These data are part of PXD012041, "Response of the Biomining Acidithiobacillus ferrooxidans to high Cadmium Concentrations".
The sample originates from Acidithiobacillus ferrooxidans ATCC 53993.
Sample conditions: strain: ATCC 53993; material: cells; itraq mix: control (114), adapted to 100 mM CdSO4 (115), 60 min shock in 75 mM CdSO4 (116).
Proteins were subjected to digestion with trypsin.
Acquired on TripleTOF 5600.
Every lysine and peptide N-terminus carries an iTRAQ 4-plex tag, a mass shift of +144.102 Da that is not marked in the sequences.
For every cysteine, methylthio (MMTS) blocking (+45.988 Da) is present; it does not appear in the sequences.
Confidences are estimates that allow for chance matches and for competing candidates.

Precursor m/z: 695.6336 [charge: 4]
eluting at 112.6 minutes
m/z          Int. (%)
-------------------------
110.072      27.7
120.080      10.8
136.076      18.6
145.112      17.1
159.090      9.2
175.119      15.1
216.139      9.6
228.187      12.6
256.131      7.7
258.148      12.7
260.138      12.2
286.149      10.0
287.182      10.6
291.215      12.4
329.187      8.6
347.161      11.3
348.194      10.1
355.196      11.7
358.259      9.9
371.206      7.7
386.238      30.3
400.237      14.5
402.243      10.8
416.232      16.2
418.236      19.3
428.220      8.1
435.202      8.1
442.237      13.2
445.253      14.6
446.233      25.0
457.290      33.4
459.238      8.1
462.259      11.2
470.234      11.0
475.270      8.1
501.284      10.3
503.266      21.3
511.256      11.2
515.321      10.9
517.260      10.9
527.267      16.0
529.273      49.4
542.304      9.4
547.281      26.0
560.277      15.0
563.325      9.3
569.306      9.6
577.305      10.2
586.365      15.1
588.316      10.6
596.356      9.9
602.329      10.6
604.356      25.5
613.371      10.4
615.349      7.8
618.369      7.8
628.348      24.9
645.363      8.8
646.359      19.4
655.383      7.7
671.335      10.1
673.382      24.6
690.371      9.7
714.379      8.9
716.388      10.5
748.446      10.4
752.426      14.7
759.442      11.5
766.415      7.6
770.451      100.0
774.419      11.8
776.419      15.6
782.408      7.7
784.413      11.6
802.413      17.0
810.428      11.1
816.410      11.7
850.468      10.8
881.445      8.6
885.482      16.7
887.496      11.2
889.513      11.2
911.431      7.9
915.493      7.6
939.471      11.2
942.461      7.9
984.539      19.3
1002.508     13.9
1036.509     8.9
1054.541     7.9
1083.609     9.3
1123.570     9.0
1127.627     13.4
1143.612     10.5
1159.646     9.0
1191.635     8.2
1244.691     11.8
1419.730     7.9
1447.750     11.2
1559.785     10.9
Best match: DSVTVLENGDKLHVVDPSAVIQR
Reliability: 0.99
Modified residues: only the fixed ones; Elemental formula: C115[13C]6H203N33[15N]2O39; Calculated mass: 2778.5119 Da; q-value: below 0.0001; Source protein: Glutathione-dependent formaldehyde-activating enzyme (gfa, A0A2W1KK74); Protein positions: 72-94; Species: Acidithiobacillus ferrooxidans; Precursor neutral mass: 2778.505 Da; Residues whose order the peaks leave open: E7-N8, G9-K11, L12-H13, V20-Q22
Peak labels:
* 110.072 = immonium H
* 175.119 = y1
* 260.138 = b1
* 286.149 = y2-NH3
* 347.161 = b2
* 355.196 = internal-PSAV
* 418.236 = a3
* 428.220 = b3-H2O
* 445.253 = y12^3
* 446.233 = b3
* 515.321 = y4
* 529.273 = b4-H2O
* 542.304 = y10^2
* 547.281 = b4
* 586.365 = y5
* 602.329 = y11-NH3^2
* 628.348 = b5-H2O
* 646.359 = b5
* 655.383 = y6-H2O
* 673.382 = y6
* 752.426 = y7-H2O
* 759.442 = b6
* 770.451 = y7
* 885.482 = y8
* 889.513 = y15^2
* 984.539 = y9
* 1002.508 = b8
* 1083.609 = y10